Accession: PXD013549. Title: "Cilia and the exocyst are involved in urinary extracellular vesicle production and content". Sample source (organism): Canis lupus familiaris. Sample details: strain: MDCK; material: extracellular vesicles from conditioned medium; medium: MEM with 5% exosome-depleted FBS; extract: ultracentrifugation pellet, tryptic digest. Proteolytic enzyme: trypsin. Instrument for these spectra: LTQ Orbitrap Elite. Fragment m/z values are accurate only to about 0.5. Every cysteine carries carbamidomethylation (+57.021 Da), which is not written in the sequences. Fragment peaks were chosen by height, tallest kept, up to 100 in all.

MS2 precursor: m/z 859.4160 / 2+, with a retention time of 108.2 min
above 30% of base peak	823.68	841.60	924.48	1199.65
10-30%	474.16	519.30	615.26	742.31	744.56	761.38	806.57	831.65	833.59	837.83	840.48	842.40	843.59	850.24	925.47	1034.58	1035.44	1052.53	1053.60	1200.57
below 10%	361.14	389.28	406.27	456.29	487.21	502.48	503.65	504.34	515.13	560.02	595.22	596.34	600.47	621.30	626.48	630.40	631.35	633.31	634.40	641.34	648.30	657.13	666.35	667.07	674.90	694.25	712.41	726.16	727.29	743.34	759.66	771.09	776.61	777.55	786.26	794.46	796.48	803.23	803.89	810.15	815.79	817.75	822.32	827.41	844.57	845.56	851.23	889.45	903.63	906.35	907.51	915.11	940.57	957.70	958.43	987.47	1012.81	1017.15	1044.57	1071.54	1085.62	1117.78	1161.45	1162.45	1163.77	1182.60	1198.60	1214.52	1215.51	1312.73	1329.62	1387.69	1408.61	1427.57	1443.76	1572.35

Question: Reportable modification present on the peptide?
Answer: No, there is none to report.

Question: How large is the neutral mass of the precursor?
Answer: A neutral mass of 1716.817 Da follows from (m/z − 1.00728) × 2.

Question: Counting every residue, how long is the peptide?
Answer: It has 14 residues.

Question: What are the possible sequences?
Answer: FSGNLFQYQEDNKK
Estimated confidence: 99%

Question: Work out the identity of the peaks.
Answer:
406.27	b4
504.34	y4
519.30	b5
615.26	y5-H2O
633.31	y5
634.40	y5 13C
648.30	b6-H2O
666.35	b6
742.31	y12^2+
761.38	y6
786.26	y13^2+ or b13^2+
794.46	b7
850.24	p-H2O^2+
907.51	y7-NH3
924.48	y7
925.47	y7 13C
1034.58	y8-H2O
1035.44	y8-NH3
1052.53	y8
1053.60	y8 13C
1085.62	b9
1182.60	y9-NH3
1199.65	y9
1200.57	y9 13C
1214.52	b10
1215.51	b10 13C
1312.73	y10
1329.62	b11
1443.76	b12

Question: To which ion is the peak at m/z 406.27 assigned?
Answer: The peak at m/z 406.27 is the ion b4, which here means the first 4 residues (FSGN), charge 1+.

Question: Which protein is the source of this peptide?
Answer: Niban apoptosis regulator 2 (NIBAN2, A0A8I3NCX0), residues 72 to 85.